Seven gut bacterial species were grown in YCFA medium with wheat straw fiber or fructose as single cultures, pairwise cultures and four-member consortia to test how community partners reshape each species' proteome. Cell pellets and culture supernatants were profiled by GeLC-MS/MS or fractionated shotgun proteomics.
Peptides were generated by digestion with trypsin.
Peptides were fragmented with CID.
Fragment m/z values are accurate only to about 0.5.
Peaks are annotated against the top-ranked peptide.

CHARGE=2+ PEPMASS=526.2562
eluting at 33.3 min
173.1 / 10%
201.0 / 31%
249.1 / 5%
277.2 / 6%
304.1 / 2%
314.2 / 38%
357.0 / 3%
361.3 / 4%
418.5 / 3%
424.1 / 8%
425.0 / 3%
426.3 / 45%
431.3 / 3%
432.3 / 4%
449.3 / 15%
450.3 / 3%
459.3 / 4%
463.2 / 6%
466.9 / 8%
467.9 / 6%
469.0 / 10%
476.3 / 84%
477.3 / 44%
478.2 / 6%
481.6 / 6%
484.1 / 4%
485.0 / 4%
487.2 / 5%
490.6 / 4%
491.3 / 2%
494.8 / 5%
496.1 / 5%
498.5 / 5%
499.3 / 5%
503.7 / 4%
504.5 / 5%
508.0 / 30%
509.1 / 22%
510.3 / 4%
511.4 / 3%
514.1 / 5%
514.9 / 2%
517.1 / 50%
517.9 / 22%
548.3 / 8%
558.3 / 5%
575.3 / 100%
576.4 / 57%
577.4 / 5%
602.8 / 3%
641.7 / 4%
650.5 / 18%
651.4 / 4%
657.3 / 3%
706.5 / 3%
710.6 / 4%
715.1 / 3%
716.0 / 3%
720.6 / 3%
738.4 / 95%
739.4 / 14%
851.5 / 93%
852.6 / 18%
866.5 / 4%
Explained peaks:
173.1	a2
201.0	b2
304.1	y2
314.2	b3
361.3	y3
426.3	y7^2
449.3	a4
476.3	y4
517.1	p-H2O^2
548.3	a5
575.3	y5
738.4	y6
739.4	y6 isotope
851.5	y7
852.6	y7 isotope
Hits:
1. AELYVN(deam)GER (confidence 98%)
Modifications: deamidation on N6; Calculated mass: 1050.4982 Da; Intensity explained: 61%; Backbone bonds with an ion: 6 of 8; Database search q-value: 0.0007; Source protein: Beta-galactosidase (SAMN02745229_03263, A0A1M6C3T4); Protein positions: 605-613; Measured neutral mass: 1050.498 Da; Stretches of unproven order: A1-E2, E8-R9